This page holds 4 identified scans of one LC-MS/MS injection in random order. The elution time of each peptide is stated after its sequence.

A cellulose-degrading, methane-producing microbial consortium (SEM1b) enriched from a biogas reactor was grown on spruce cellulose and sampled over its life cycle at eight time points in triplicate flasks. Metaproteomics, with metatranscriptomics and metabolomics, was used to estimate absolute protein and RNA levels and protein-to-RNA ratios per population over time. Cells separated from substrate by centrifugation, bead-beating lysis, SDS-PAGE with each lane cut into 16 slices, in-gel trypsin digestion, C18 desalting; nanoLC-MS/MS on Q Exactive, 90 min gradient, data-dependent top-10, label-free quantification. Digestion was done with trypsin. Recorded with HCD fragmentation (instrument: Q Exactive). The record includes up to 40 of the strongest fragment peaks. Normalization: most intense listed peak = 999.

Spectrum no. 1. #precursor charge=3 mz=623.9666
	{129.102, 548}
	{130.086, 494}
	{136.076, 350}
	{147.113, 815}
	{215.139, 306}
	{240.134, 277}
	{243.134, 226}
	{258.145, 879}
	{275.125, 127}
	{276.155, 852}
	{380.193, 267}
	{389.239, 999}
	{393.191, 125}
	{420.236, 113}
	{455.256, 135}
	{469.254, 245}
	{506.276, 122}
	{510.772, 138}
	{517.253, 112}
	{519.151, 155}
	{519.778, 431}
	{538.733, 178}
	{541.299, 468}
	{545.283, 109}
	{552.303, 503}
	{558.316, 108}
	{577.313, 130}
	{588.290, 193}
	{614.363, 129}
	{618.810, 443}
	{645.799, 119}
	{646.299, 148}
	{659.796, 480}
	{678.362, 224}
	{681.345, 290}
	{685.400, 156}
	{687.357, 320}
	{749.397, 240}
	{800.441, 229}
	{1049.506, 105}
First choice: IEHHGILHTC(triox)EYLEK
Confidence: 0.90
Other candidates: nothing close
Marked peaks: [(129.102, "y1-H2O"), (130.086, "y1-NH3"), (136.076, "immonium Y"), (147.113, "y1"), (215.139, "a2"), (243.134, "b2"), (258.145, "y2-H2O"), (275.125, "internal HH"), (276.155, "y2"), (380.193, "b3"), (389.239, "y3"), (469.254, "b8^2"), (510.772, "b9-H2O^2"), (517.253, "b4"), (519.151, "internal HTC(triox)E"), (519.778, "b9^2"), (552.303, "y4"), (659.796, "b11^2"), (681.345, "y5"), (687.357, "b6"), (800.441, "b7")]
Recorded at 19.2 min

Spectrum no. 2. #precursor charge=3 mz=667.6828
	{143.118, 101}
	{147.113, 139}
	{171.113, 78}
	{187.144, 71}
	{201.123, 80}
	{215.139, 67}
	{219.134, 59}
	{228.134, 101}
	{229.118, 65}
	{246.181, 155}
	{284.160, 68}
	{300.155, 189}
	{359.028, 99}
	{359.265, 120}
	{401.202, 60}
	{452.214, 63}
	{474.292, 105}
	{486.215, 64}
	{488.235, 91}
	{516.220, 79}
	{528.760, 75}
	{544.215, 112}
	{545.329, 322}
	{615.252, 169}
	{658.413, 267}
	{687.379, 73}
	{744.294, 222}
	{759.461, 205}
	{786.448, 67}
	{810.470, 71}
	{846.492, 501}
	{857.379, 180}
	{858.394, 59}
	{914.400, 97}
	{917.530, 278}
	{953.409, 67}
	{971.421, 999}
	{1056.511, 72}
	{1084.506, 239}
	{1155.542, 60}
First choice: DSFGHAQ(deam)LGGLASTLAN(deam)IVK
Confidence: 0.99
Other candidates: nothing close
Marked peaks: [(143.118, "internal LG-CO"), (147.113, "y1"), (171.113, "internal LG"), (187.144, "internal TL-CO"), (201.123, "internal N(deam)I-CO"), (215.139, "internal TL"), (228.134, "internal LGG"), (229.118, "internal N(deam)I"), (246.181, "y2"), (300.155, "internal Q(deam)LG"), (359.265, "y3"), (401.202, "internal TLAN(deam)"), (474.292, "y4"), (486.215, "b10^2"), (516.220, "a5"), (544.215, "b5"), (545.329, "y5"), (615.252, "b6"), (658.413, "y6"), (744.294, "b7"), (759.461, "y7"), (846.492, "y8"), (857.379, "b8"), (914.400, "b9"), (917.530, "y9"), (953.409, "b10-H2O"), (971.421, "b10"), (1056.511, "a11"), (1084.506, "b11"), (1155.542, "b12")]
Recorded at 59.5 min

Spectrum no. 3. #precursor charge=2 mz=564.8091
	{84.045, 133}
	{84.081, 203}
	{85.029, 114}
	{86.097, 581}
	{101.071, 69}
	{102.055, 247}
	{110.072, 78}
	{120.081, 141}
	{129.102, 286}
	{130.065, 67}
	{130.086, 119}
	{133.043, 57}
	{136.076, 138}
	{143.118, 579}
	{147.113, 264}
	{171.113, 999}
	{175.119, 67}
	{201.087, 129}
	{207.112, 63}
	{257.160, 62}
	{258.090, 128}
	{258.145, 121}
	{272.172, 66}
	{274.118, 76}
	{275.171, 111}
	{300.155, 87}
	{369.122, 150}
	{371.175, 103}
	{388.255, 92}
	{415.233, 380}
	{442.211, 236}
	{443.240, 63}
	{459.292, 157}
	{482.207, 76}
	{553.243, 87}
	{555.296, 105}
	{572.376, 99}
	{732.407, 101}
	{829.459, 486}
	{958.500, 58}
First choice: VAEPC(cam)LAIQK
Confidence: 0.99
Other candidates: nothing close
Marked peaks: [(84.045, "immonium E-H2O"), (84.081, "immonium K-NH3"), (86.097, "immonium L/I"), (101.071, "immonium Q"), (102.055, "immonium E"), (129.102, "y1-H2O"), (130.086, "y1-NH3"), (133.043, "immonium C(cam)"), (143.118, "a2"), (147.113, "y1"), (171.113, "b2"), (201.087, "internal AE"), (257.160, "y2-H2O"), (258.090, "internal PC(cam)"), (258.145, "y2-NH3"), (275.171, "y2"), (300.155, "b3"), (371.175, "internal PC(cam)L"), (388.255, "y3"), (415.233, "y7^2"), (442.211, "internal PC(cam)LA"), (459.292, "y4"), (555.296, "internal PC(cam)LAI"), (572.376, "y5"), (732.407, "y6"), (829.459, "y7"), (958.500, "y8")]
Recorded at 24.4 min

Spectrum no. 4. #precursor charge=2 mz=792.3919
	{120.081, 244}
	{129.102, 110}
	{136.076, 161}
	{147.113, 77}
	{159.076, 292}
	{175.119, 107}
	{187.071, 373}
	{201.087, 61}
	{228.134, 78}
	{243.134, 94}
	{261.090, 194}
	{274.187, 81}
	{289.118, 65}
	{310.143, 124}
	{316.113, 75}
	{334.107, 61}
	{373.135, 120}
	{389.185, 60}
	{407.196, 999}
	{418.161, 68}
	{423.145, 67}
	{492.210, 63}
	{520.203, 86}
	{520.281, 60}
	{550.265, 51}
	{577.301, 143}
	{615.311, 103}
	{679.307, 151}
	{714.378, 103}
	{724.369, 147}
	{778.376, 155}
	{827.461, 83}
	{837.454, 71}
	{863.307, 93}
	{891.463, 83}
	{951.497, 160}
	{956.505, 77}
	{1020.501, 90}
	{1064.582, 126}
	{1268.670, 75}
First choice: DAEGFINLFGLPM(diox)K
Confidence: 0.90
Other candidates: nothing close
Marked peaks: [(120.081, "immonium F"), (129.102, "y1-H2O"), (147.113, "y1"), (159.076, "a2"), (187.071, "b2"), (201.087, "internal AE"), (228.134, "internal IN"), (261.090, "internal PM(diox)"), (310.143, "y2"), (316.113, "b3"), (373.135, "b4"), (389.185, "y3-H2O"), (407.196, "y3"), (492.210, "a5"), (520.203, "b5"), (520.281, "y4"), (577.301, "y5"), (724.369, "y6"), (837.454, "y7"), (951.497, "y8"), (1064.582, "y9"), (1268.670, "y11")]
Recorded at 65.5 min